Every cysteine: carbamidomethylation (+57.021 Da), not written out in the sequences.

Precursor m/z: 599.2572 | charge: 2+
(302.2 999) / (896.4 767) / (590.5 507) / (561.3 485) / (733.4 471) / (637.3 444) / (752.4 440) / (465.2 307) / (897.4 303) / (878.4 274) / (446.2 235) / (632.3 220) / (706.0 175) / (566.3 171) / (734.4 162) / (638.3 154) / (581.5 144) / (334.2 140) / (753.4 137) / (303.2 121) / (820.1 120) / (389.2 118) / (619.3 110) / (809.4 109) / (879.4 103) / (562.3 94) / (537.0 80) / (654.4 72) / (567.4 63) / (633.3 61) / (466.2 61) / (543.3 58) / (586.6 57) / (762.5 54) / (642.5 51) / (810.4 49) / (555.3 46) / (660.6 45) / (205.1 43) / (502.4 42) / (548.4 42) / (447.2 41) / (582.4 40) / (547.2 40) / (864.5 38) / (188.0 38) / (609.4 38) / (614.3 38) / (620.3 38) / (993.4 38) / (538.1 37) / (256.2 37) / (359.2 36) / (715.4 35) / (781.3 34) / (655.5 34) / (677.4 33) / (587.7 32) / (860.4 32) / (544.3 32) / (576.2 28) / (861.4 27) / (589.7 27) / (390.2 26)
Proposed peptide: WFMTADGSPW
Match confidence: 0.99
Modified residues: none; Formula: C57H72N12O15S; Precursor error: +3.1 ppm; Share of listed intensity explained: 80%; Cleavages seen: 8 of 9; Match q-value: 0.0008; Stretches of unproven order: W1-F2
Peak assignments:
(302.2 999) y2 / (896.4 767) b8 / (590.5 507) precursor-H2O^2 / (561.3 485) y5 / (733.4 471) y7 / (637.3 444) b5 / (752.4 440) b6 / (465.2 307) b3 / (897.4 303) b8 isotope / (878.4 274) b8-H2O / (446.2 235) y4 / (632.3 220) y6 / (706.0 175) unknown / (566.3 171) b4 / (734.4 162) unknown / (638.3 154) b5 isotope / (581.5 144) unknown / (334.2 140) b2 / (753.4 137) b6 isotope / (303.2 121) unknown / (820.1 120) unknown / (389.2 118) y3 / (619.3 110) b5-H2O / (809.4 109) b7 / (879.4 103) b8-H2O isotope / (562.3 94) y5 isotope / (537.0 80) unknown / (654.4 72) unknown / (567.4 63) b4 isotope / (633.3 61) y6 isotope / (466.2 61) b3 isotope / (543.3 58) y5-H2O / (586.6 57) unknown / (762.5 54) unknown / (642.5 51) unknown / (810.4 49) b7 isotope / (555.3 46) unknown / (660.6 45) unknown / (205.1 43) y1 / (502.4 42) unknown / (548.4 42) b4-H2O / (447.2 41) unknown / (582.4 40) unknown / (547.2 40) unknown / (864.5 38) y8 / (188.0 38) unknown / (609.4 38) unknown / (614.3 38) y6-H2O / (620.3 38) b5-H2O isotope / (993.4 38) unknown / (538.1 37) unknown / (256.2 37) unknown / (359.2 36) unknown / (715.4 35) y7-H2O / (781.3 34) unknown / (655.5 34) unknown / (677.4 33) unknown / (587.7 32) unknown / (860.4 32) unknown / (544.3 32) unknown / (576.2 28) unknown / (861.4 27) unknown / (589.7 27) unknown / (390.2 26) y3 isotope

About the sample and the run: Sampled organism(s): Cutibacterium granulosum DSM 20700. Peptides were produced with trypsin as the protease. Precursors were fragmented using CID; instrument: Orbitrap Fusion Lumos. Expect fragment mass errors of up to 0.5 m/z.